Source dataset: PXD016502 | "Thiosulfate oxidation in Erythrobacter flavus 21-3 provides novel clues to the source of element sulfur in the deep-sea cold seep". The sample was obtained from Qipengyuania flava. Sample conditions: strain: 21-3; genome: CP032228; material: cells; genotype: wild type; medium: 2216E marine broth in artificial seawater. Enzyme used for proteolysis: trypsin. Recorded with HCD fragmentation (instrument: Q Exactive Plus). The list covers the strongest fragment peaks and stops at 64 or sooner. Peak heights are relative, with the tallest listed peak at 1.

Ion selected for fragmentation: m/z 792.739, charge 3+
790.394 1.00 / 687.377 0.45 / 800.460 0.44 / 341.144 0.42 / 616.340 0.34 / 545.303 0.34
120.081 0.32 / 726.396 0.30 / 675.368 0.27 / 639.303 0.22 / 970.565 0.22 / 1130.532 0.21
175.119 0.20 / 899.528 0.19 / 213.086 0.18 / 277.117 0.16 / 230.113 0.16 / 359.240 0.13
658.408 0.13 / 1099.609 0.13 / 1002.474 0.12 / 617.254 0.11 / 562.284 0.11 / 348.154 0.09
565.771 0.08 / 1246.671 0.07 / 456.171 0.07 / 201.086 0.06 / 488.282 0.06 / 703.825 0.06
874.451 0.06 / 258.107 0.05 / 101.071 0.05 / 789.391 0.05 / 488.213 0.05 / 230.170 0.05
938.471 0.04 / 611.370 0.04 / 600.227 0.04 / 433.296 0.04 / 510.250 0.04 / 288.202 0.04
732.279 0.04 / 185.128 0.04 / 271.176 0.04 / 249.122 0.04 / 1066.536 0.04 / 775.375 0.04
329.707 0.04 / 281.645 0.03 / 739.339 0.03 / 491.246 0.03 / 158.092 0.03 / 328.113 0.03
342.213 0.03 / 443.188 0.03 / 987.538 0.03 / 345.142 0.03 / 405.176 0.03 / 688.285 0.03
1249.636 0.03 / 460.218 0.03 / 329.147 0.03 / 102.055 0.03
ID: (+229.16)-M(+15.99)NALDPDQFEAVLAAGEALR [99%]
Theoretical neutral mass: 2375.1994 Da | Explained intensity: 85% | Bonds covered: 17 of 19 | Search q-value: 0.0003 | Order not fixed by the main ion series: M1-N2, P6-D7
Annotated peaks:
mz,ion
175.119,y1
288.202,y2
359.240,y3
488.282,y4
545.303,y5
616.340,y6
687.377,y7
800.460,y8
899.528,y9
970.565,y10
1099.609,y11
1246.671,y12
491.246,b2
562.284,b3
675.368,b4
790.394,b5
1002.474,b7
1130.532,b8
158.092,y1-NH3
271.176,y2-NH3
342.213,y3-NH3
611.370,b4-CH4SO
726.396,b5-CH4SO
938.471,b7-CH4SO
1066.536,b8-CH4SO
185.128,internal-AL
201.086,internal-EA
213.086,internal-DP
249.122,internal-FE-CO
258.107,internal-AGE
277.117,internal-FE
328.113,internal-DPD
329.147,internal-AAGE
341.144,internal-PDQ
348.154,internal-FEA
405.176,internal-QFE
456.171,internal-DPDQ
488.213,internal-PDQF
617.254,internal-PDQFE
101.071,imm. Q
102.055,imm. E
120.081,imm. F
230.170,intact tag